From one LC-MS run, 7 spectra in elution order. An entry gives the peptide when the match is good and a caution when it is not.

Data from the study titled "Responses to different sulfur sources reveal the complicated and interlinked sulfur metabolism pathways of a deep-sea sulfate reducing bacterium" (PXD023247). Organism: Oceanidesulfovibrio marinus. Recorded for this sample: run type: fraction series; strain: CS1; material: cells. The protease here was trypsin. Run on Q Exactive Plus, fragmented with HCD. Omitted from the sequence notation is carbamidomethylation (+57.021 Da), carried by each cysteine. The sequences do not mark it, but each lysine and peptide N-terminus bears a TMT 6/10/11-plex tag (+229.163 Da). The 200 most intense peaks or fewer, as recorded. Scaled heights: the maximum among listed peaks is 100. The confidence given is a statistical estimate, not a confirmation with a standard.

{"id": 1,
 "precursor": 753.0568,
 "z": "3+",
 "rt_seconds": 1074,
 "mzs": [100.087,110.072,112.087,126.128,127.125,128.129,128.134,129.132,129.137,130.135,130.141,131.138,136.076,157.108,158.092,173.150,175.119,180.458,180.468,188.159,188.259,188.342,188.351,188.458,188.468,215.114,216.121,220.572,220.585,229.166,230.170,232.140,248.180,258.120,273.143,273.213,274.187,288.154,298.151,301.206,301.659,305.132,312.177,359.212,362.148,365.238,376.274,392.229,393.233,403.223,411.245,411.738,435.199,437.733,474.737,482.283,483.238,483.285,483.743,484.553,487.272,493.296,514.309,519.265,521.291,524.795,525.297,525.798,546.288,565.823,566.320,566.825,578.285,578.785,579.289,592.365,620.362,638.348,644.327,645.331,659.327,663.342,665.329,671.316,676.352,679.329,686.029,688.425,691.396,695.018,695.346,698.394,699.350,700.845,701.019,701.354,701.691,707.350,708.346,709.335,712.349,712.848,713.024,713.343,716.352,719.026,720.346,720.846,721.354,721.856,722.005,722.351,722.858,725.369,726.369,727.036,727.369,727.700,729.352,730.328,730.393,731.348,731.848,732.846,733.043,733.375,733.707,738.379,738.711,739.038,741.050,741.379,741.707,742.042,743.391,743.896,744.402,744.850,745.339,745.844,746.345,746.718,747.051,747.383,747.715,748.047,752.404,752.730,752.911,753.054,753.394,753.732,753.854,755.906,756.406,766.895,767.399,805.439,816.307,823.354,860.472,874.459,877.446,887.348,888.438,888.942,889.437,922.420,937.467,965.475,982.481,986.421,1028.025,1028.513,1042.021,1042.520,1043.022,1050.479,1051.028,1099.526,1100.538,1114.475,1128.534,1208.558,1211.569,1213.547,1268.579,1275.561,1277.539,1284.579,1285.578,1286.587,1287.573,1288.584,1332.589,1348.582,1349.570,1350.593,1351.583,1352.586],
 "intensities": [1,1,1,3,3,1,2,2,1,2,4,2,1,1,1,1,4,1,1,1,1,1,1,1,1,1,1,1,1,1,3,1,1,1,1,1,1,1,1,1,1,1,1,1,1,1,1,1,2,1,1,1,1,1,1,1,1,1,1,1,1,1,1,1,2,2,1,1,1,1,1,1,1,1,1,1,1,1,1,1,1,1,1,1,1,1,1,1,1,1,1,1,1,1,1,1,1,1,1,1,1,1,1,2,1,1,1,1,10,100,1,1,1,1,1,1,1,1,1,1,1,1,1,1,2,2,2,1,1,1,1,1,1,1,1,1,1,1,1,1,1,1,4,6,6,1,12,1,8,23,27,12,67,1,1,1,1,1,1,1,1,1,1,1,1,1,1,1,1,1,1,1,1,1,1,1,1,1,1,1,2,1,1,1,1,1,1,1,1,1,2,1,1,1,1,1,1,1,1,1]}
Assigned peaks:
m/z 175.12: y1+
m/z 312.18: y2+
m/z 411.25: y3+
m/z 482.28: y4+
m/z 725.37: y6+
m/z 982.48: y9+
m/z 359.21: b1+
m/z 487.27: b2+
m/z 514.31: b7++
m/z 638.35: b9++
m/z 766.90: b12++
m/z 888.44: b14++
m/z 1042.02: b17++
m/z 157.11: y1-H2O+
m/z 158.09: y1-NH3+
m/z 393.23: y3-H2O+
m/z 707.35: y6-H2O+
m/z 708.35: y6-NH3+
m/z 823.35: y7-NH3+
m/z 877.45: y16-NH3++
m/z 747.05: prec-H2O+++
m/z 747.38: prec-NH3+++
m/z 753.05: prec+++
m/z 110.07: immonium H
m/z 112.09: immonium R-NH3
m/z 230.17: whole tag
m/z 126.13: reporter
m/z 127.13: reporter
m/z 128.13: reporter
m/z 128.13: reporter
m/z 129.13: reporter
m/z 129.14: reporter
m/z 130.14: reporter
m/z 130.14: reporter
m/z 131.14: reporter
m/z 483.29: y4+ M+1
m/z 726.37: y6+ M+1
m/z 747.72: prec-NH3+++ M+1
m/z 748.05: prec-NH3+++ M+2
m/z 753.39: prec+++ M+1
m/z 753.73: prec+++ M+2
m/z 767.40: b12++ M+1
m/z 888.94: b14++ M+1
m/z 889.44: b14++ M+2
m/z 1042.52: b17++ M+1
m/z 1043.02: b17++ M+2
First choice: EQVATIRPEAADQDAVHR and a sodium ion in place of a proton (+21.982 Da), position not fixed by the fragments
Posterior probability: 40%
Lower-ranked matches: other (60%)

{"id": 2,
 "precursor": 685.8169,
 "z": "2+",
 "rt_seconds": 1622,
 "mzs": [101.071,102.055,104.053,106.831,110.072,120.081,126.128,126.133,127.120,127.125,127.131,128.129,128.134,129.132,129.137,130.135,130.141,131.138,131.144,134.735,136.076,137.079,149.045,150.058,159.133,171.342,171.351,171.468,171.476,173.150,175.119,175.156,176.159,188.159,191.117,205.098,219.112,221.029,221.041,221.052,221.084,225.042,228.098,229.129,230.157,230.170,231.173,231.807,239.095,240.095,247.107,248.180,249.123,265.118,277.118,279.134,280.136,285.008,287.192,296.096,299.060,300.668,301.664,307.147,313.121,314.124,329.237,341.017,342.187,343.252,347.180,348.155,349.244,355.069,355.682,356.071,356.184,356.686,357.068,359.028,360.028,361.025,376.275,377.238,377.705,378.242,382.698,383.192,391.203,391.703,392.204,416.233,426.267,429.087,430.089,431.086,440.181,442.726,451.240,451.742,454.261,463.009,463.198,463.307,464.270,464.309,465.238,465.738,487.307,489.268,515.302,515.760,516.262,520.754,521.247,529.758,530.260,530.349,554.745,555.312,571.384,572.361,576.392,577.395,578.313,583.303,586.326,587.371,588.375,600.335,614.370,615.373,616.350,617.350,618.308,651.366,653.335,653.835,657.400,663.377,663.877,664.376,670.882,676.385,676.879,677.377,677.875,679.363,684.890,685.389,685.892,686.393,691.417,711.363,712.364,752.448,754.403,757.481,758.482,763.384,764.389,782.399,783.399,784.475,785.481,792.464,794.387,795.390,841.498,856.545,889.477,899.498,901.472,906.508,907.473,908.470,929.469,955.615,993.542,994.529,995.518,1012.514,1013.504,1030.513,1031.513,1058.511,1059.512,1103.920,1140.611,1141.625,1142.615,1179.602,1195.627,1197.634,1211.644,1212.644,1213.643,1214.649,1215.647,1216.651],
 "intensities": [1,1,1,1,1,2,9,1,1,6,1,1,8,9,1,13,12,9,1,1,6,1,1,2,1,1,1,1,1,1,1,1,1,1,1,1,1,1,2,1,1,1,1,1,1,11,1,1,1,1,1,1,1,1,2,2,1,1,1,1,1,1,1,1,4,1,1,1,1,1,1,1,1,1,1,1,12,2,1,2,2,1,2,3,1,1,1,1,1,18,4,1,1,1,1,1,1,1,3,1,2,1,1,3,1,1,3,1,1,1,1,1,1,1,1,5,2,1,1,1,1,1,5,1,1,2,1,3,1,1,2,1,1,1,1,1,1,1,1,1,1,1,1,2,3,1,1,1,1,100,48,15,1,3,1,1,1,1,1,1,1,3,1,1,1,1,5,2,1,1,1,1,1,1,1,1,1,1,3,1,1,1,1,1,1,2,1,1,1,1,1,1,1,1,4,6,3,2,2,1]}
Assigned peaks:
m/z 150.06: y1+
m/z 313.12: y2+
m/z 454.26: b2+
m/z 583.30: b3+
m/z 711.36: b4+
m/z 356.18: b4++
m/z 782.40: b5+
m/z 391.70: b5++
m/z 929.47: b6+
m/z 465.24: b6++
m/z 1058.51: b7+
m/z 529.76: b7++
m/z 347.18: b4-H2O++
m/z 382.70: b5-H2O++
m/z 383.19: b5-NH3++
m/z 520.75: b7-H2O++
m/z 521.25: b7-NH3++
m/z 426.27: a2+
m/z 555.31: a3+
m/z 754.40: a5+
m/z 901.47: a6+
m/z 1030.51: a7+
m/z 348.16: internal AFE
m/z 440.18: internal FEY
m/z 101.07: immonium Q
m/z 102.06: immonium E
m/z 104.05: immonium M
m/z 110.07: immonium H
m/z 120.08: immonium F
m/z 136.08: immonium Y
m/z 230.17: whole tag
m/z 126.13: reporter
m/z 126.13: reporter
m/z 127.12: reporter
m/z 127.13: reporter
m/z 127.13: reporter
m/z 128.13: reporter
m/z 128.13: reporter
m/z 129.13: reporter
m/z 129.14: reporter
m/z 130.14: reporter
m/z 130.14: reporter
m/z 131.14: reporter
m/z 131.14: reporter
m/z 137.08: immonium Y M+1
m/z 231.17: whole tag M+1
m/z 314.12: y2+ M+1
m/z 356.69: b4++ M+1
m/z 392.20: b5++ M+1
m/z 465.74: b6++ M+1
m/z 530.26: b7++ M+1
m/z 712.36: b4+ M+1
m/z 783.40: b5+ M+1
m/z 1031.51: a7+ M+1
m/z 1059.51: b7+ M+1
First choice: SHEQAFEYM
Posterior probability: 99%
Lower-ranked matches: none

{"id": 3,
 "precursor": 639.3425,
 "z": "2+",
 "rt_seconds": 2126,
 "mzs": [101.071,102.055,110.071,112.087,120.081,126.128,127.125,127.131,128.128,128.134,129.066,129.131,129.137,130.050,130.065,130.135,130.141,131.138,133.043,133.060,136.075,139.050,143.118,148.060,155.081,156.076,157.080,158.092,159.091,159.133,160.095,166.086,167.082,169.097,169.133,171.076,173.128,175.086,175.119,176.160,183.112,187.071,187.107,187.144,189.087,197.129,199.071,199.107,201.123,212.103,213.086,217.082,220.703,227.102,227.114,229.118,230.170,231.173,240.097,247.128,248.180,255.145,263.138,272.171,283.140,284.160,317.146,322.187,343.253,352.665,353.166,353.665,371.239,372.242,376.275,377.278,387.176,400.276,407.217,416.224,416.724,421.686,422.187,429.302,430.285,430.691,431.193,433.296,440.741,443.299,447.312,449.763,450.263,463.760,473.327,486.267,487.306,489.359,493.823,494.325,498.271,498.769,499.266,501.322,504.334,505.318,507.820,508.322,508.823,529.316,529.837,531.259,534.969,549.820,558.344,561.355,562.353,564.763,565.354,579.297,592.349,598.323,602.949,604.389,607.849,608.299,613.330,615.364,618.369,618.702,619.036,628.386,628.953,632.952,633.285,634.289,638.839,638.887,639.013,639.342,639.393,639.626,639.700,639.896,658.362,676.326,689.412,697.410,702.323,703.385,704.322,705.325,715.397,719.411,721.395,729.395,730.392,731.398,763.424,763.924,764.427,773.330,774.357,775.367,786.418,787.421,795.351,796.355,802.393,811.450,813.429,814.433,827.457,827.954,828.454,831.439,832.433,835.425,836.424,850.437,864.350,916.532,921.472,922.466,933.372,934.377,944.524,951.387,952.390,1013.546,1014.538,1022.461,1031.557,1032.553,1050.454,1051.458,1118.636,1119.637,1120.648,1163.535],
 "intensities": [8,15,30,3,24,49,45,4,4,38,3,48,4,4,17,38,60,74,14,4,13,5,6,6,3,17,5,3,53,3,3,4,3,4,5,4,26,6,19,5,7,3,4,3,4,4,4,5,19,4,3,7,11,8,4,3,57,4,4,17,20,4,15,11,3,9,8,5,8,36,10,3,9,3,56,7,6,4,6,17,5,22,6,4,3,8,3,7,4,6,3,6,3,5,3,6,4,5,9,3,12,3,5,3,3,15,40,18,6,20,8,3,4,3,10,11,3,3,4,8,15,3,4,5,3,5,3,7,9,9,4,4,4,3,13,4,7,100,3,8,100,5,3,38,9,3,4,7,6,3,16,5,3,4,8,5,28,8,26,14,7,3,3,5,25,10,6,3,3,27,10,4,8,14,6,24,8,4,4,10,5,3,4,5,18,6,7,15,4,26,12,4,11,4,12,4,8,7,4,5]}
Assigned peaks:
m/z 247.13: y2+
m/z 343.25: b1+
m/z 430.29: b2+
m/z 558.34: b3+
m/z 615.36: b4+
m/z 730.39: b5+
m/z 831.44: b6+
m/z 944.52: b7+
m/z 1031.56: b8+
m/z 229.12: y2-H2O+
m/z 702.32: y7-H2O+
m/z 813.43: b6-H2O+
m/z 1013.55: b8-H2O+
m/z 916.53: a7+
m/z 639.34: prec++
m/z 101.07: immonium Q
m/z 230.17: whole tag
m/z 126.13: reporter
m/z 127.13: reporter
m/z 127.13: reporter
m/z 128.13: reporter
m/z 128.13: reporter
m/z 129.13: reporter
m/z 129.14: reporter
m/z 130.14: reporter
m/z 130.14: reporter
m/z 131.14: reporter
m/z 231.17: whole tag M+1
m/z 731.40: b5+ M+1
m/z 814.43: b6-H2O+ M+1
m/z 1032.55: b8+ M+1
First choice: ISQGDTLSID
Posterior probability: 90%
Lower-ranked matches: none

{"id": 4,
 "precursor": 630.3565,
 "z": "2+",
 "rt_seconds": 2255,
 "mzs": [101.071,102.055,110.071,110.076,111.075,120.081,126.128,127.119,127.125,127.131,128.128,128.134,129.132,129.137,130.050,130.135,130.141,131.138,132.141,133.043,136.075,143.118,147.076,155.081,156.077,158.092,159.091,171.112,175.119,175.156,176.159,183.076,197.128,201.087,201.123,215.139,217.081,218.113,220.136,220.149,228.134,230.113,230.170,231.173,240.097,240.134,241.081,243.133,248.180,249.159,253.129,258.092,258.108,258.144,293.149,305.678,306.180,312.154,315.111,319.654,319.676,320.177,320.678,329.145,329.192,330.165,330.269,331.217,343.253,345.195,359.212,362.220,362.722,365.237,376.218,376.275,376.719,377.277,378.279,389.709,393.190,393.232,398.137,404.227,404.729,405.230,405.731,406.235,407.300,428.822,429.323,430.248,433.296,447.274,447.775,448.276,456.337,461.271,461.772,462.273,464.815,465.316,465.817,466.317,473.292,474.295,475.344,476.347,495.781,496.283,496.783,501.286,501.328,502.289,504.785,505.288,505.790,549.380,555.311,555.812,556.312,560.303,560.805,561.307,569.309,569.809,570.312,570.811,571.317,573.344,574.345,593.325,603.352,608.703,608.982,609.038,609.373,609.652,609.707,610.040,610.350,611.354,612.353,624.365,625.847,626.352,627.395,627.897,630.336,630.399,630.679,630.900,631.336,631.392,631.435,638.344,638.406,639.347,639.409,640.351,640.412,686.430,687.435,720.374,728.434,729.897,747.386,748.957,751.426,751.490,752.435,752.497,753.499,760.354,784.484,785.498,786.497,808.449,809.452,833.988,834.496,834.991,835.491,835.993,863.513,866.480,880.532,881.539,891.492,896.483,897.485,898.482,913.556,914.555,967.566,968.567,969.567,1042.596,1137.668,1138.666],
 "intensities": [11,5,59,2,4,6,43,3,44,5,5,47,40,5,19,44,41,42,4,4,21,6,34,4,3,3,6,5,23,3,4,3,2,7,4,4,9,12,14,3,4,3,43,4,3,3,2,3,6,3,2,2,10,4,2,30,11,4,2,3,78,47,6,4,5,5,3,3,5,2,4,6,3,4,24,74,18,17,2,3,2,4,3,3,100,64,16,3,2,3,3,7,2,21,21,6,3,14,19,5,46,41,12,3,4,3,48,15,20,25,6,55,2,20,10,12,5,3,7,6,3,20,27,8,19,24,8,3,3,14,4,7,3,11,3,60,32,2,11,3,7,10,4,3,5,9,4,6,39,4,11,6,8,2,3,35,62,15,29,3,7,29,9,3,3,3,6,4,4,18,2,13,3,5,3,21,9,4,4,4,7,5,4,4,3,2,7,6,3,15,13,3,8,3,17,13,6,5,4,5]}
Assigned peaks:
m/z 147.08: y1+
m/z 218.11: y2+
m/z 331.22: b1+
m/z 573.34: b3+
m/z 686.43: b4+
m/z 785.50: b5+
m/z 913.56: b6+
m/z 1042.60: b7+
m/z 201.09: y2-NH3+
m/z 329.15: y3-H2O+
m/z 101.07: immonium Q
m/z 102.06: immonium E
m/z 230.17: whole tag
m/z 126.13: reporter
m/z 127.12: reporter
m/z 127.13: reporter
m/z 127.13: reporter
m/z 128.13: reporter
m/z 128.13: reporter
m/z 129.13: reporter
m/z 129.14: reporter
m/z 130.14: reporter
m/z 130.14: reporter
m/z 131.14: reporter
m/z 132.14: reporter M+1
m/z 231.17: whole tag M+1
m/z 574.35: b3+ M+1
m/z 687.44: b4+ M+1
m/z 786.50: b5+ M+1
m/z 914.56: b6+ M+1
First choice: TLELVQEAQ
Posterior probability: 65%
Lower-ranked matches: other (35%)

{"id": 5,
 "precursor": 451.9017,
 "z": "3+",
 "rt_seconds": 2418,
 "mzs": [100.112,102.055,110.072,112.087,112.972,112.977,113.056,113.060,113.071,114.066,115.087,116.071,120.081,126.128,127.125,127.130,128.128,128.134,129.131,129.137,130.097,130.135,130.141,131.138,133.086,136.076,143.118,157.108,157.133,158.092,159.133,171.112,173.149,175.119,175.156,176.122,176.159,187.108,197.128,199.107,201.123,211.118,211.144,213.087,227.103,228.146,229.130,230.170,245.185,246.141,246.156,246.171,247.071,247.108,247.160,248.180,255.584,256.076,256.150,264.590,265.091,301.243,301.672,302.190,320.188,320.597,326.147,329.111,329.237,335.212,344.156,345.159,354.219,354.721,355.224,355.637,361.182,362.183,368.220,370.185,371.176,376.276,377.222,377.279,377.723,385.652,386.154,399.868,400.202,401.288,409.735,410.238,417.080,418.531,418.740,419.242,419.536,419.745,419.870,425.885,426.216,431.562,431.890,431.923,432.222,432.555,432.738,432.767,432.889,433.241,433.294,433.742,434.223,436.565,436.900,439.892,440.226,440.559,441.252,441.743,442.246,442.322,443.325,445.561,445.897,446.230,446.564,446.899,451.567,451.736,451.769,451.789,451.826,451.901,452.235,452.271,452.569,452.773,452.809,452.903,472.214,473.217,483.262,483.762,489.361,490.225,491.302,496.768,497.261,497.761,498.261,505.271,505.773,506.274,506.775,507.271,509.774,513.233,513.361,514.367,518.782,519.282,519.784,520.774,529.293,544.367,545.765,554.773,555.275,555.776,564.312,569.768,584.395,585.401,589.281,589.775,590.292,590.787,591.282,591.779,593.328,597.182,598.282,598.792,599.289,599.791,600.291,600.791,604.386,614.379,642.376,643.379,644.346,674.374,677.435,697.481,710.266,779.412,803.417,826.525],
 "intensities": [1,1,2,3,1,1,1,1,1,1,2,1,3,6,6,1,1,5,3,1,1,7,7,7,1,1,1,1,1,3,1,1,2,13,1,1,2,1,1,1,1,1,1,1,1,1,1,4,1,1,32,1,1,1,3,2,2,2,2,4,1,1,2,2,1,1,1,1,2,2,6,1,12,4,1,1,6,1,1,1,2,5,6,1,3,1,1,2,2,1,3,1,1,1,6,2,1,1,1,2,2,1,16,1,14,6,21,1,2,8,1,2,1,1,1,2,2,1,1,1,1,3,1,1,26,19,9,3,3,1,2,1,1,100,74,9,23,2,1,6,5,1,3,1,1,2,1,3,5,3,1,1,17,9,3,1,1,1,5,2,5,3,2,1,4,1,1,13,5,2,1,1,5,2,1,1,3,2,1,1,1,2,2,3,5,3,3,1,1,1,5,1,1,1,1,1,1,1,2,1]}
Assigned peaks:
m/z 175.12: y1+
m/z 246.16: y2+
m/z 361.18: y3+
m/z 490.23: y4+
m/z 329.11: y5++
m/z 385.65: y6++
m/z 513.23: y9++
m/z 329.24: b1+
m/z 442.32: b2+
m/z 513.36: b3+
m/z 584.40: b4+
m/z 697.48: b5+
m/z 157.11: y1-H2O+
m/z 158.09: y1-NH3+
m/z 228.15: y2-H2O+
m/z 229.13: y2-NH3+
m/z 344.16: y3-NH3+
m/z 472.21: y4-H2O+
m/z 320.60: y5-NH3++
m/z 301.24: a1+
m/z 445.90: prec-H2O+++
m/z 451.90: prec+++
m/z 102.06: immonium E
m/z 112.09: immonium R-NH3
m/z 230.17: whole tag
m/z 126.13: reporter
m/z 127.13: reporter
m/z 127.13: reporter
m/z 128.13: reporter
m/z 128.13: reporter
m/z 129.13: reporter
m/z 129.14: reporter
m/z 130.14: reporter
m/z 130.14: reporter
m/z 131.14: reporter
m/z 176.12: y1+ M+1
m/z 345.16: y3-NH3+ M+1
m/z 362.18: y3+ M+1
m/z 386.15: y6++ M+1
m/z 443.33: b2+ M+1
m/z 446.23: prec-H2O+++ M+1
m/z 446.56: prec-H2O+++ M+2
m/z 446.90: prec-H2O+++ M+3
m/z 452.24: prec+++ M+1
m/z 452.57: prec+++ M+2
m/z 452.90: prec+++ M+3
m/z 473.22: y4-H2O+ M+1
m/z 514.37: b3+ M+1
m/z 585.40: b4+ M+1
First choice: VLAALEEDAR and a calcium ion in place of two protons (+37.947 Da), position not fixed by the fragments
Posterior probability: 90%
Lower-ranked matches: none

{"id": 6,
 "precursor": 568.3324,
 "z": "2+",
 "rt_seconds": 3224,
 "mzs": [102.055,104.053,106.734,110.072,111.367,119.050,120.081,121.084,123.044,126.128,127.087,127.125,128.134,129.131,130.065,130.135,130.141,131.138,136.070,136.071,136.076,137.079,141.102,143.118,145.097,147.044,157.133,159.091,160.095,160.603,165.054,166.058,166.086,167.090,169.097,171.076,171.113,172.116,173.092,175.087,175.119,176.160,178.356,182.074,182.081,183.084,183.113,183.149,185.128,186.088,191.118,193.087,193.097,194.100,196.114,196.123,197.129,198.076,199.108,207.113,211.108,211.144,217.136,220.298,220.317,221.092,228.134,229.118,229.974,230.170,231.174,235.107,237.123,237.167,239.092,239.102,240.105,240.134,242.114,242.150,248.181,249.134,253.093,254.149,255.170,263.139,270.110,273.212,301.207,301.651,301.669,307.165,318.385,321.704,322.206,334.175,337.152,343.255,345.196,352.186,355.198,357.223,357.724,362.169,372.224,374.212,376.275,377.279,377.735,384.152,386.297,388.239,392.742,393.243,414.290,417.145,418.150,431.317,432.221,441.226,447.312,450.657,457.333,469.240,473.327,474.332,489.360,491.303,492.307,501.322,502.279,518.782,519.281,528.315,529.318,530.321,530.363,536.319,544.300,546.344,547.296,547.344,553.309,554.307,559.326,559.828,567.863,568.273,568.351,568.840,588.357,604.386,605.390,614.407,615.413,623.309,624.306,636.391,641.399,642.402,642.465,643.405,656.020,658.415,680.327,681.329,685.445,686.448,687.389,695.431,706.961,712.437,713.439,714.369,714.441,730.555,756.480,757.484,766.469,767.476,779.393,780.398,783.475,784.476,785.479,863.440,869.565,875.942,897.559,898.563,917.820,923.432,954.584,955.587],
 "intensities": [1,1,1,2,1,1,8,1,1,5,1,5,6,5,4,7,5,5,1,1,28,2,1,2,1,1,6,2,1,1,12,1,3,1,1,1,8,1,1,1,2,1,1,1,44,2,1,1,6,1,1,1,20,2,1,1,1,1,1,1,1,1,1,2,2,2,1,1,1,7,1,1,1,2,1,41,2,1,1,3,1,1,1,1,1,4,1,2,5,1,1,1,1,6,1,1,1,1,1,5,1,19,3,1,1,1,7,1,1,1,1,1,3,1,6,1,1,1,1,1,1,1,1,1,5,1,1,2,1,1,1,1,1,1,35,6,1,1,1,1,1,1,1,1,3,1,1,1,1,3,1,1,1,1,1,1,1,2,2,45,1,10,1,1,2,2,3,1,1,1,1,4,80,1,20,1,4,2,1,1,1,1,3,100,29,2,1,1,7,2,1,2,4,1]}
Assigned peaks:
m/z 182.08: y1+
m/z 239.10: y2+
m/z 352.19: y3+
m/z 301.21: b1+
m/z 414.29: b2+
m/z 529.32: b3+
m/z 642.40: b4+
m/z 713.44: b5+
m/z 784.48: b6+
m/z 897.56: b7+
m/z 954.58: b8+
m/z 221.09: y2-H2O+
m/z 334.18: y3-H2O+
m/z 695.43: b5-H2O+
m/z 766.47: b6-H2O+
m/z 273.21: a1+
m/z 386.30: a2+
m/z 501.32: a3+
m/z 614.41: a4+
m/z 685.45: a5+
m/z 756.48: a6+
m/z 869.57: a7+
m/z 559.33: prec-H2O++
m/z 143.12: internal LG-CO
m/z 157.13: internal LA-CO
m/z 171.11: internal LG
m/z 185.13: internal LA
m/z 229.12: internal LD
m/z 242.15: internal ALG
m/z 136.08: immonium Y
m/z 230.17: whole tag
m/z 126.13: reporter
m/z 127.13: reporter
m/z 128.13: reporter
m/z 129.13: reporter
m/z 130.14: reporter
m/z 130.14: reporter
m/z 131.14: reporter
m/z 137.08: immonium Y M+1
m/z 172.12: internal LG M+1
m/z 183.08: y1+ M+1
m/z 231.17: whole tag M+1
m/z 240.11: y2+ M+1
m/z 530.32: b3+ M+1
m/z 559.83: prec-H2O++ M+1
m/z 615.41: a4+ M+1
m/z 643.41: b4+ M+1
m/z 686.45: a5+ M+1
m/z 714.44: b5+ M+1
m/z 757.48: a6+ M+1
m/z 767.48: b6-H2O+ M+1
m/z 785.48: b6+ M+1
m/z 898.56: b7+ M+1
m/z 955.59: b8+ M+1
First choice: ALDLAALGY
Posterior probability: 99%
Lower-ranked matches: none

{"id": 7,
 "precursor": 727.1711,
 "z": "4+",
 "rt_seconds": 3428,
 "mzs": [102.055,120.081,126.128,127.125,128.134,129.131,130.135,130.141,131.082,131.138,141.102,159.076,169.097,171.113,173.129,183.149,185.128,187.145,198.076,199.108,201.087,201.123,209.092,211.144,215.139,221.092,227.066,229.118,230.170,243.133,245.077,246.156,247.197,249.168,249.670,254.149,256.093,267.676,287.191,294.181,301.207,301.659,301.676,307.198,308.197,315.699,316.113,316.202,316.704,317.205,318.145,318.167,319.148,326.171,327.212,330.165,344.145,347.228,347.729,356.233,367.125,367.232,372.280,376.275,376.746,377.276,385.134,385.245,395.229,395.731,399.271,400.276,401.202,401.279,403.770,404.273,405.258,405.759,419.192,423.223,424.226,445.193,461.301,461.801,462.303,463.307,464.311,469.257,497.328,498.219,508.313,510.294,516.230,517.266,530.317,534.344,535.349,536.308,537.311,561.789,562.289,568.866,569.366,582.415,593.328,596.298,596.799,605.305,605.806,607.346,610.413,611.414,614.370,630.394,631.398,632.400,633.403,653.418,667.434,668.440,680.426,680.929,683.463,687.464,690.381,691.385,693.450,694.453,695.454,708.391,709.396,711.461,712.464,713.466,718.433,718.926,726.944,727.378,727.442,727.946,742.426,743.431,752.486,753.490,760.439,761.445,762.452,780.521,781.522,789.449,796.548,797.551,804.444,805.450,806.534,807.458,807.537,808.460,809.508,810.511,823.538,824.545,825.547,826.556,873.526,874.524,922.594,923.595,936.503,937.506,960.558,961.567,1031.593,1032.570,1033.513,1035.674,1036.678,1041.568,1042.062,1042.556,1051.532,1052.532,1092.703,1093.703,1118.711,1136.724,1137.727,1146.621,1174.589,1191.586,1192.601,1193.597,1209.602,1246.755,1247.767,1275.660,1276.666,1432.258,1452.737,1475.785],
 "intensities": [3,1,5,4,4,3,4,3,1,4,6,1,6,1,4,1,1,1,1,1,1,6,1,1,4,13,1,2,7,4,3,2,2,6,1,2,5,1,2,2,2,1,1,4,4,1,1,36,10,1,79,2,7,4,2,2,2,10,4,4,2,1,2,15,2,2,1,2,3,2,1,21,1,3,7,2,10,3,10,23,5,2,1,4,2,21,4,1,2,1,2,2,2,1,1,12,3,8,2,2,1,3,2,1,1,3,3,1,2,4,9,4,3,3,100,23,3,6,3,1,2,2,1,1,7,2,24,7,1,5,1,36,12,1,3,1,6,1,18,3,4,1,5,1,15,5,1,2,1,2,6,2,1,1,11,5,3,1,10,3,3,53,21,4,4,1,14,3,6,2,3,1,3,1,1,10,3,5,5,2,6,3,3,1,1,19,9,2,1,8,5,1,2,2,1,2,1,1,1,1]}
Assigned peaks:
m/z 376.28: y1+
m/z 463.31: y2+
m/z 534.34: y3+
m/z 267.68: y3++
m/z 631.40: y4+
m/z 316.20: y4++
m/z 760.44: y5+
m/z 873.53: y6+
m/z 960.56: y7+
m/z 1031.59: y8+
m/z 1146.62: y9+
m/z 1275.66: y10+
m/z 1475.79: y12+
m/z 1041.57: y18++
m/z 287.19: b1+
m/z 400.28: b2+
m/z 497.33: b3+
m/z 610.41: b4+
m/z 711.46: b5+
m/z 824.55: b6+
m/z 1246.76: b10+
m/z 614.37: y4-NH3+
m/z 307.20: y4-H2O++
m/z 742.43: y5-H2O+
m/z 693.45: b5-H2O+
m/z 806.53: b6-H2O+
m/z 372.28: a2+
m/z 582.42: a4+
m/z 683.46: a5+
m/z 796.55: a6+
m/z 131.08: internal AS-CO
m/z 141.10: internal PA-CO
m/z 159.08: internal AS
m/z 169.10: internal PA
m/z 173.13: internal TV-CO
m/z 183.15: internal LP-CO
m/z 185.13: internal IA
m/z 187.15: internal IT-CO
m/z 201.12: internal TV
m/z 211.14: internal LP
m/z 215.14: internal IT
m/z 227.07: internal ED-H2O
m/z 229.12: internal LD
m/z 243.13: internal LE
m/z 245.08: internal ED
m/z 308.20: internal LPP
m/z 316.11: internal EDA
m/z 326.17: internal PLD
m/z 330.17: internal TVE
m/z 344.15: internal VED
m/z 385.25: internal IATV
m/z 401.20: internal DIAT
m/z 423.22: internal PPLD
m/z 445.19: internal TVED
m/z 510.29: internal PLDIA
m/z 536.31: internal PPLDI
m/z 607.35: internal PPLDIA
m/z 102.06: immonium E
m/z 230.17: whole tag
m/z 126.13: reporter
m/z 127.13: reporter
m/z 128.13: reporter
m/z 129.13: reporter
m/z 130.14: reporter
m/z 130.14: reporter
m/z 131.14: reporter
m/z 316.70: y4++ M+1
m/z 317.21: y4++ M+2
m/z 377.28: y1+ M+1
m/z 401.28: b2+ M+1
m/z 424.23: internal PPLD M+1
m/z 464.31: y2+ M+1
m/z 535.35: y3+ M+1
m/z 537.31: internal PPLDI M+1
m/z 611.41: b4+ M+1
m/z 632.40: y4+ M+1
m/z 633.40: y4+ M+2
m/z 694.45: b5-H2O+ M+1
m/z 695.45: b5-H2O+ M+2
m/z 712.46: b5+ M+1
m/z 713.47: b5+ M+2
m/z 743.43: y5-H2O+ M+1
m/z 761.45: y5+ M+1
m/z 762.45: y5+ M+2
m/z 797.55: a6+ M+1
m/z 807.54: b6-H2O+ M+1
m/z 825.55: b6+ M+1
m/z 826.56: b6+ M+2
m/z 874.52: y6+ M+1
m/z 961.57: y7+ M+1
m/z 1042.06: y18++ M+1
m/z 1042.56: y18++ M+2
m/z 1247.77: b10+ M+1
m/z 1276.67: y10+ M+1
First choice: GLPITLPPLDIATVEDASLEPASK
Posterior probability: 99%
Lower-ranked matches: none